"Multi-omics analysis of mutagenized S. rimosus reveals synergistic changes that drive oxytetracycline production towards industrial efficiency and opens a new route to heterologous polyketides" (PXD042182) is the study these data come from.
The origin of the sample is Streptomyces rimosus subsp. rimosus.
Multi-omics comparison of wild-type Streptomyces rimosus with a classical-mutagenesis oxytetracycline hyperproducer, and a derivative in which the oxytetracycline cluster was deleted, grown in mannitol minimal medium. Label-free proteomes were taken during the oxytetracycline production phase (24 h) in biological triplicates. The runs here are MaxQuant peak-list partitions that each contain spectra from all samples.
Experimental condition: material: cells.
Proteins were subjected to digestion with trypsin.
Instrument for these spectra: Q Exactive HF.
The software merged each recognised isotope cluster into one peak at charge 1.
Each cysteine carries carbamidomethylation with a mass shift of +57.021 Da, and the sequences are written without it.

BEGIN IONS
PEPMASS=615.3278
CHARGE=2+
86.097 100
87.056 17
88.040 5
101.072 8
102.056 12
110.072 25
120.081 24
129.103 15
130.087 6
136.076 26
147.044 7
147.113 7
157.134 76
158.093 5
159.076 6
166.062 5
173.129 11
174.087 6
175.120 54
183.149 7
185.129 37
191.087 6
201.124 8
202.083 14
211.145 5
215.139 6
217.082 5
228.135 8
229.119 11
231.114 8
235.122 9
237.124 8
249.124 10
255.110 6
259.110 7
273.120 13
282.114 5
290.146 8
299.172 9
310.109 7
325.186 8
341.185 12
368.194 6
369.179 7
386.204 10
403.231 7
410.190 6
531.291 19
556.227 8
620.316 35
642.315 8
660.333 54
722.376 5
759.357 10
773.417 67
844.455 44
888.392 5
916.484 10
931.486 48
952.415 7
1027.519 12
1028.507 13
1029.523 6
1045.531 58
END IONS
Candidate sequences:
#1 ALNSAIEQIDR, probability 99%
PTMs: none; Elemental formula: C51H88N16O19; Calculated monoisotopic mass: 1228.6412 Da; Explained intensity: 69%; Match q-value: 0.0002; Protein: Uncharacterized protein (SRIMR7_42295, A0ABY3ZF48); Location: 281-291; Organism: Streptomyces rimosus; Observed mass: 1228.641 Da
Interpreted peaks: [(86.097, "immonium L/I"), (157.134, "a2"), (773.417, "y6"), (1045.531, "y9"), (660.333, "y5"), (175.120, "y1"), (931.486, "y8"), (844.455, "y7"), (185.129, "b2"), (531.291, "y4"), (87.056, "immonium N"), (202.083, "internal-NS"), (273.120, "y2-NH3"), (1028.507, "y9-NH3"), (1027.519, "y9-H2O"), (102.056, "immonium E"), (229.119, "internal-ID"), (386.204, "b4"), (299.172, "b3"), (228.135, "internal-LN"), (290.146, "y2"), (201.124, "internal-ID-CO"), (101.072, "immonium Q"), (403.231, "y3"), (369.179, "b4-NH3"), (159.076, "internal-SA"), (174.087, "internal-NS-CO"), (368.194, "b4-H2O"), (88.040, "immonium D"), (158.093, "y1-NH3")]